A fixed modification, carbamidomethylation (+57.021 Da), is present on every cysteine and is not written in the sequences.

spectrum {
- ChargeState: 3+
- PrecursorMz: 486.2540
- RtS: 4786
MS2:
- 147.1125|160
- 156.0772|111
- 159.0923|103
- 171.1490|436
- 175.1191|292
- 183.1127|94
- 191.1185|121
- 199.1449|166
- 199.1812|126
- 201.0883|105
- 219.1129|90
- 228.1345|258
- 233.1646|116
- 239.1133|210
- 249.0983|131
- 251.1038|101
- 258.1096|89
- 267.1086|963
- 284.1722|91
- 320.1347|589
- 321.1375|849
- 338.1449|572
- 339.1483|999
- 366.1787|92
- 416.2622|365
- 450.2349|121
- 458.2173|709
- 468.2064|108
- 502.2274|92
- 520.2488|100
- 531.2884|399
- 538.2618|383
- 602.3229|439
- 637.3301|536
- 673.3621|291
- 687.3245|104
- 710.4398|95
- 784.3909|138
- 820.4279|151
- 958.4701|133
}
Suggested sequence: HEVTAVFAADAVAR - fairly high
Mass error: -4.7 ppm | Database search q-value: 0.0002 | Precursor neutral mass: 1455.740 Da | Residues the ladder does not order: H1-E2, T4-A5, A11-A13
Fragment ions:
mz,ion
175.1191,y1
416.2622,y4
531.2884,y5
602.3229,y6
673.3621,y7
820.4279,y8
267.1086,b2
366.1787,b3
538.2618,b5
637.3301,b6
784.3909,b7
249.0983,b2-H2O
520.2488,b5-H2O
239.1133,a2
191.1185,int. FA-CO
219.1129,int. FA
258.1096,int. AAD

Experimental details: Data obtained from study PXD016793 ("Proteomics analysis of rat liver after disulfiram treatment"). Material from Rattus norvegicus was analysed. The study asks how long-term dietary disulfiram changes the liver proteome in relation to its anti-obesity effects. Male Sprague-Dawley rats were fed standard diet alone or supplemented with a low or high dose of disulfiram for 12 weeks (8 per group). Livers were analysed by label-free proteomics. Sample conditions: strain: Sprague-Dawley; material: liver; treatment: none (standard diet alone); dose: 0 mg/kg body weight; medium: standard diet; time: 12 weeks. The digesting enzyme was trypsin. Instrument used: Q Exactive. Fragmentation used: HCD.